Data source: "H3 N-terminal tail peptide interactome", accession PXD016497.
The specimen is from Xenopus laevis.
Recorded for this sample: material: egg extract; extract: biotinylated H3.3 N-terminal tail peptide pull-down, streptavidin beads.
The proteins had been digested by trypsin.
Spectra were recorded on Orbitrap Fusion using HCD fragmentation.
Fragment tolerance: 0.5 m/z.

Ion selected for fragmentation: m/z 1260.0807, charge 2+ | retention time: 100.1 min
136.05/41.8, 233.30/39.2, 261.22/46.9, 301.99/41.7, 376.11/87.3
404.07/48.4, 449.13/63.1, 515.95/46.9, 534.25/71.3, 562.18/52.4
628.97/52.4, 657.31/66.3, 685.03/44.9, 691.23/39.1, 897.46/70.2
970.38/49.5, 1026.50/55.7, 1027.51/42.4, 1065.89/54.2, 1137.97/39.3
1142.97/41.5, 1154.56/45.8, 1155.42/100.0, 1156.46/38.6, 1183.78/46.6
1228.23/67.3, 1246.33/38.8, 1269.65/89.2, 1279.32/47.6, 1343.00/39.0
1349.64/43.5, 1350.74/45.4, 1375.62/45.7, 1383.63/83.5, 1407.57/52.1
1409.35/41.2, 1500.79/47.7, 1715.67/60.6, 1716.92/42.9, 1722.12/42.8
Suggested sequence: IFDWIEANFNDQESSSNTFVR - 90%
Mass error: +2.7 ppm
Backbone bonds with an ion: 9 of 20
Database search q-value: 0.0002
Order not shown by the fragments: I1-F2, I5-E6, A7-F9, S14-R21
Explained peaks:
136.05/41.8 unassigned, 233.30/39.2 a_2, 261.22/46.9 b_2, 301.99/41.7 unassigned, 376.11/87.3 b_3
404.07/48.4 unassigned, 449.13/63.1 unassigned, 515.95/46.9 unassigned, 534.25/71.3 a_4, 562.18/52.4 b_4
628.97/52.4 unassigned, 657.31/66.3 b_5-H2O, 685.03/44.9 unassigned, 691.23/39.1 unassigned, 897.46/70.2 y_8
970.38/49.5 unassigned, 1026.50/55.7 y_9, 1027.51/42.4 y_9 13C, 1065.89/54.2 unassigned, 1137.97/39.3 unassigned
1142.97/41.5 unassigned, 1154.56/45.8 y_10, 1155.42/100.0 unassigned, 1156.46/38.6 unassigned, 1183.78/46.6 unassigned
1228.23/67.3 unassigned, 1246.33/38.8 unassigned, 1269.65/89.2 y_11, 1279.32/47.6 unassigned, 1343.00/39.0 unassigned
1349.64/43.5 unassigned, 1350.74/45.4 unassigned, 1375.62/45.7 unassigned, 1383.63/83.5 y_12, 1407.57/52.1 unassigned
1409.35/41.2 unassigned, 1500.79/47.7 unassigned, 1715.67/60.6 y_15, 1716.92/42.9 unassigned, 1722.12/42.8 unassigned